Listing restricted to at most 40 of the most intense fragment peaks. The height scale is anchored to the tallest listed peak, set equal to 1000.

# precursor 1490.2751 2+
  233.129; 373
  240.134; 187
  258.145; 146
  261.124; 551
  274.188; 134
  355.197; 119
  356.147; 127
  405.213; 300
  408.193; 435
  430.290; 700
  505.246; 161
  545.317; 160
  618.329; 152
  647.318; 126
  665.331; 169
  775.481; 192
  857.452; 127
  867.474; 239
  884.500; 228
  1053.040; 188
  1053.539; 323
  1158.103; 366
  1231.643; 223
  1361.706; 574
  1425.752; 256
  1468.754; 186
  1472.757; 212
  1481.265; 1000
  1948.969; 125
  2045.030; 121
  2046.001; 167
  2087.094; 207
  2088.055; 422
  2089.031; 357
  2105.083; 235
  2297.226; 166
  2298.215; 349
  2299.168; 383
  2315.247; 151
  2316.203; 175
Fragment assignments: 274.188 -> y2 +VR, 430.290 -> y3 +R, 545.317 -> y4 +D, 884.500 -> y7 +PLE, 2105.083 -> y17, 1053.040 -> y17++, 1158.103 -> y19++ +PI, 1231.643 -> y20++ +F, 1361.706 -> y22++ +PY, 1425.752 -> y23++ +K, 258.145 -> b2 +EK, 355.197 -> b3 +P, 665.331 -> b5 +YF, 867.474 -> y7-NH3, 2088.055 -> y17-NH3, 240.134 -> b2-H2O, 647.318 -> b5-H2O, 857.452 -> b7-H2O, 1481.265 -> precursor-H2O++, 233.129 -> int. PY-CO, 261.124 -> int. PY, 356.147 -> int. PEE, 408.193 -> int. PYF, 505.246 -> int. PYFP, 618.329 -> int. PYFPI, 1053.539 -> y17++ isotope
Ranking:
  EKPYFPIPEEYTFIQNVPLEDRVR | 90%
PTMs: none
Chemical formula: C139H207N33O40
Share of listed intensity explained: 71%
Backbone bonds with an ion: 10 of 23
Species: Homo sapiens
Measured neutral mass: 2978.536 Da

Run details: The analysed material came from Homo sapiens. Sample conditions: material: in vitro kinase reaction (recombinant GST-HIF1a); treatment: kinase: PLK1 T210D (active). The proteins underwent trypsin digestion. Which instrument and fragmentation? Q Exactive and HCD.